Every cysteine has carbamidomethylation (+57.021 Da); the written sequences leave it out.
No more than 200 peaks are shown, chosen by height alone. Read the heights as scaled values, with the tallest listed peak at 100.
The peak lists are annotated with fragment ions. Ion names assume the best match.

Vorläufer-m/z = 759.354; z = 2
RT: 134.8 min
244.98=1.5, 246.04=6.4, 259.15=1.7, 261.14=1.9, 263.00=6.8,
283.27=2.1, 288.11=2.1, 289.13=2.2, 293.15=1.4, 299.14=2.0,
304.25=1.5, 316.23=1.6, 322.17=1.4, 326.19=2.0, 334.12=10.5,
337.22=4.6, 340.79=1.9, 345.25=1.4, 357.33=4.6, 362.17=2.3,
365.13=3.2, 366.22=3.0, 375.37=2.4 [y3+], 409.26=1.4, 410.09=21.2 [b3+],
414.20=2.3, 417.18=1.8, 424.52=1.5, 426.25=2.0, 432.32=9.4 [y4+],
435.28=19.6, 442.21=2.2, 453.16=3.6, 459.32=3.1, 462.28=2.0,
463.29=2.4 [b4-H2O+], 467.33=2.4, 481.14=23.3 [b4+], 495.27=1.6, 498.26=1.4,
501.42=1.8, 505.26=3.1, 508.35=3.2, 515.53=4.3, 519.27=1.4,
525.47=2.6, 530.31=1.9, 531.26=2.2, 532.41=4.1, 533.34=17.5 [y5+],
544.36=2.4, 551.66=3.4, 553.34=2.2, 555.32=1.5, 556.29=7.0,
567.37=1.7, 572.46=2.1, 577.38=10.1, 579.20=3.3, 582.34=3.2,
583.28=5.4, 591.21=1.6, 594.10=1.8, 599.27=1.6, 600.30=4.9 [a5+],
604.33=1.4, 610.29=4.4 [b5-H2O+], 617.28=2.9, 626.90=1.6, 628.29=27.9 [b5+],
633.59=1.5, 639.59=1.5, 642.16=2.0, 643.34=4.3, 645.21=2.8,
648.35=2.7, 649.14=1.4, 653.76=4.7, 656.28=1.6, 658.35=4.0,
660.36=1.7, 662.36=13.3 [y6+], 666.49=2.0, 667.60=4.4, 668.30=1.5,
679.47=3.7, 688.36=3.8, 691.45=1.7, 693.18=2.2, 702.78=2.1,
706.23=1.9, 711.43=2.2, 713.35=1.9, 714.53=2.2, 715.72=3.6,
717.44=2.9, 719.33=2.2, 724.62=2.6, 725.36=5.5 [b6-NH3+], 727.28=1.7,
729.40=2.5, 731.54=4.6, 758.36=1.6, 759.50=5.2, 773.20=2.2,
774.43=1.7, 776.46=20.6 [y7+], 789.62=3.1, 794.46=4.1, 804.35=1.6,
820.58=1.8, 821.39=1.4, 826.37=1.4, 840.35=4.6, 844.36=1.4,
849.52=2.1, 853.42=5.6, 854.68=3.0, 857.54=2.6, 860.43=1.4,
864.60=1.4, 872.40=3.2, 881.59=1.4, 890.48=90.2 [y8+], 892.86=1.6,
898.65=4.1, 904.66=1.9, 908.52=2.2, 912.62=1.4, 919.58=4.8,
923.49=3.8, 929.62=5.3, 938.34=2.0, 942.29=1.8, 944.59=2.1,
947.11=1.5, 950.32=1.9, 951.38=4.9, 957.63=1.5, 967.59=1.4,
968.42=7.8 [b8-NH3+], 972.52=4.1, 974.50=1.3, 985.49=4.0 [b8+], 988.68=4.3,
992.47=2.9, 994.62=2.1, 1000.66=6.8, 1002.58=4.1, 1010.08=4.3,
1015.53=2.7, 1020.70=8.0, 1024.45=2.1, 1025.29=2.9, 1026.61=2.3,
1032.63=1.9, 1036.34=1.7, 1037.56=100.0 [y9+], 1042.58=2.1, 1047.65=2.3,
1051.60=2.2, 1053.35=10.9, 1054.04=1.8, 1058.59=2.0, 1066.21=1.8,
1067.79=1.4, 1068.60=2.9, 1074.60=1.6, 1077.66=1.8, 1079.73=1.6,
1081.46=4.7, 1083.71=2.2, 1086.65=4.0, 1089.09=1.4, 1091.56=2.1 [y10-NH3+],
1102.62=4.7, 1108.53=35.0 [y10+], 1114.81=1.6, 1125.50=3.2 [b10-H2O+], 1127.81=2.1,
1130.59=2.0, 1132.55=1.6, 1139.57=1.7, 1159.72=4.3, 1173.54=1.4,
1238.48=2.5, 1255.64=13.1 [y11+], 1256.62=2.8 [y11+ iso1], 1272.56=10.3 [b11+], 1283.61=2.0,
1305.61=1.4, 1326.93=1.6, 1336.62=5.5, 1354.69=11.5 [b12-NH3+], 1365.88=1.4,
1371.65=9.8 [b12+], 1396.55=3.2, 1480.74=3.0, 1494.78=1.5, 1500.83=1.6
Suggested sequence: FDFAFNNETGEVK
Probability correct: 99%
Mods: none
Share of listed intensity explained: 47%
Cleavages seen: 11 of 12
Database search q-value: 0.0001
Measured neutral mass: 1516.693 Da
Order not shown by the fragments: F1-D2

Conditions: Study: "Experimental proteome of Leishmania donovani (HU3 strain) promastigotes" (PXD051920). The biological source of the sample is Leishmania donovani. Mid-log promastigotes lysed in SDS/urea buffer; S-Trap trypsin digestion or short-run SDS-PAGE in-gel digestion with trypsin or chymotrypsin; C18 desalting; nanoLC (180 min gradient, C18) on LTQ-Orbitrap Velos Pro, top-20 DDA with dynamic exclusion. The sample: strain: HU3; material: promastigote cells; time: mid-logarithmic growth phase; medium: RPMI with 10% fetal bovine serum and hemin. For digestion, trypsin was used. The mass spectrometer was LTQ Orbitrap Velos. Fragments were measured at unit resolution, so match them within 0.5 m/z.